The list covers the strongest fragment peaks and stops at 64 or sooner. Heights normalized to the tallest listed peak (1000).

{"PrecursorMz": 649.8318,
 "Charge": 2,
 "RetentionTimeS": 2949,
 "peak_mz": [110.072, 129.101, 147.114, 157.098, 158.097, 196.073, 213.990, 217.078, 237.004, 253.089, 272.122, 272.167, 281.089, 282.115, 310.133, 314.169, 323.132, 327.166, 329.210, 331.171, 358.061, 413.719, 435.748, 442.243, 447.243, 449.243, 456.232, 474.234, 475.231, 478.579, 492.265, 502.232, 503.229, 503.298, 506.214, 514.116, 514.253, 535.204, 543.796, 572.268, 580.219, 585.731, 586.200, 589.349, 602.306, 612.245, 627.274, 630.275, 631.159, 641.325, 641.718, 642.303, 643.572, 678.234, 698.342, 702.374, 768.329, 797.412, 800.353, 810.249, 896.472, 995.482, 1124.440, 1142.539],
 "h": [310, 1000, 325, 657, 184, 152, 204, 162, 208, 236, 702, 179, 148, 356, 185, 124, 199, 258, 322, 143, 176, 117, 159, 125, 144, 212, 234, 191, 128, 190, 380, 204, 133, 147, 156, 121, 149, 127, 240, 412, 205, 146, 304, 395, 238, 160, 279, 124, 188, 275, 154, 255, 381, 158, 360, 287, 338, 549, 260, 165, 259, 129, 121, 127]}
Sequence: GVDMVVDHIGEK
Est. probability: 0.90
Runners-up: n/a
PTMs: none; Chemical formula: C55H91N15O19S; Precursor mass error: +11.9 ppm; Cleavages seen: 6 of 11; From protein: Alcohol dehydrogenase (yfmJ1, I3R7Y3); Residues: 235-246; Protein's organism: Haloferax mediterranei; Precursor neutral mass: 1297.649 Da; Residues the ladder does not order: G1-V2, D7-E11
Peak assignments: a2 = 129.10 | b3 = 272.12 | b2 = 157.10 | y7 = 797.41 | y6 = 698.34 | y1 = 147.11 | Imm-H = 110.07 | y8 = 896.47 | b5 = 502.23 | a5 = 474.23 | y9++ = 514.25 | y10 = 1142.54 | int(VVD) = 314.17

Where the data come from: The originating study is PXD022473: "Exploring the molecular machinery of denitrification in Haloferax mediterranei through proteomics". The sample is from Haloferax mediterranei ATCC 33500. Conditions of this sample: strain: R-4 (ATCC 33500); material: membrane fraction (detergent micelles); genotype: wild type; treatment: anaerobic with 50 mM nitrate (denitrifying); time: 6 days anaerobic incubation; medium: 20% salt water with 0.5% yeast extract; extract: Triton X-100 solubilised membrane proteins; method: reversed-phase peptide LC, positive ESI QTOF, Auto MS/MS. The protease used was trypsin. The peptide ions were fragmented by CID.